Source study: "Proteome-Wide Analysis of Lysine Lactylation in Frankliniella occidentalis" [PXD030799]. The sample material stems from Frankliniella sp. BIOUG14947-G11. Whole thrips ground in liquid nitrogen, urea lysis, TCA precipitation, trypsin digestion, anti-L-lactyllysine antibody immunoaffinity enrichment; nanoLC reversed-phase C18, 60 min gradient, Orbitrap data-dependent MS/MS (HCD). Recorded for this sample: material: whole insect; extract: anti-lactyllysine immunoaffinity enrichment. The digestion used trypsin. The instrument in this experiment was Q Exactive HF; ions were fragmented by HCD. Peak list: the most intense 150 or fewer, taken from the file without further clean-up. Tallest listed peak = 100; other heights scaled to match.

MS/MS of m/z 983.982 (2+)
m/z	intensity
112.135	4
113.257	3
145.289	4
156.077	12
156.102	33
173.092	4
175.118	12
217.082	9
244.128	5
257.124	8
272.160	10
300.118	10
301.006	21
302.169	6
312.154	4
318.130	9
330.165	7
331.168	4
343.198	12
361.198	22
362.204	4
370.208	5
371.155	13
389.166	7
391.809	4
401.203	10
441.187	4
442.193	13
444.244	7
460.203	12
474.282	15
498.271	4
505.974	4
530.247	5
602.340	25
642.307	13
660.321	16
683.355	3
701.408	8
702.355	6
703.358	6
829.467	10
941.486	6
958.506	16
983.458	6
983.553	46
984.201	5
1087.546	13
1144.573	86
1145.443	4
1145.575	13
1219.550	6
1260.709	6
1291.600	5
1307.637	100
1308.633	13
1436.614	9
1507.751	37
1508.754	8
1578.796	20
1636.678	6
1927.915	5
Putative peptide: SETAAK[Lactyl]YGEEQVQIWR [probable, 90%]
Formula: C86H131N23O30; Monoisotopic mass: 1965.9432 Da; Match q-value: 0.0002
Identified fragments: 173.092 (internal TA), 175.118 (y1+), 217.082 (b2+), 244.128 (internal TAA), 272.160 (internal AK[Lactyl]), 300.118 (b3-H2O+), 318.130 (b3+), 343.198 (internal AAK[Lactyl]), 361.198 (y2+), 362.204 (y2+ isotope), 371.155 (b4-H2O+), 389.166 (b4+), 442.193 (b5-H2O+), 444.244 (internal TAAK[Lactyl]), 460.203 (b5+), 474.282 (y3+), 602.340 (y4+), 642.307 (b6-H2O+), 660.321 (b6+), 701.408 (y5+), 829.467 (y6+), 941.486 (y7-NH3+), 958.506 (y7+), 1087.546 (y8+), 1144.573 (y9+), 1145.575 (y9+ isotope), 1307.637 (y10+), 1308.633 (y10+ isotope), 1507.751 (y11+), 1508.754 (y11+ isotope), 1578.796 (y12+)